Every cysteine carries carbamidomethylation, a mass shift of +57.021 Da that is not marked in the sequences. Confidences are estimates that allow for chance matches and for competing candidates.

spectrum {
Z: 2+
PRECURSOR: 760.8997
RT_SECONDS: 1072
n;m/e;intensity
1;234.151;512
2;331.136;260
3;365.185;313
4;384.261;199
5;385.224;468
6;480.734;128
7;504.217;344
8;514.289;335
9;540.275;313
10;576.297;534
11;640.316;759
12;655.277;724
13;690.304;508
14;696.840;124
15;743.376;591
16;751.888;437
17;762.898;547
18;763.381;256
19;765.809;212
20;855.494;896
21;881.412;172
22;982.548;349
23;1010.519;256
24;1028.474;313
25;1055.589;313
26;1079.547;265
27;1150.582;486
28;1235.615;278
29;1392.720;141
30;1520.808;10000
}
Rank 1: KIEAAKDVAETMSK
Confidence: secure
Mods: none; Chemical formula: C64H113N17O23S; Mass error: -4.4 ppm; Neutral mass: 1519.785 Da; Order not shown by the fragments: A5-V8, A9-E10, M12-K14
Identified fragments: 1520.808 = prec, 855.494 = b8, 640.316 = y12^2, 1150.582 = y11, 751.888 = prec-H2O^2, 365.185 = y3, 540.275 = y10^2, 1055.589 = b10, 1079.547 = y10, 1392.720 = y13

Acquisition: The peptides come from proteins digested with trypsin. Acquired on Q Exactive.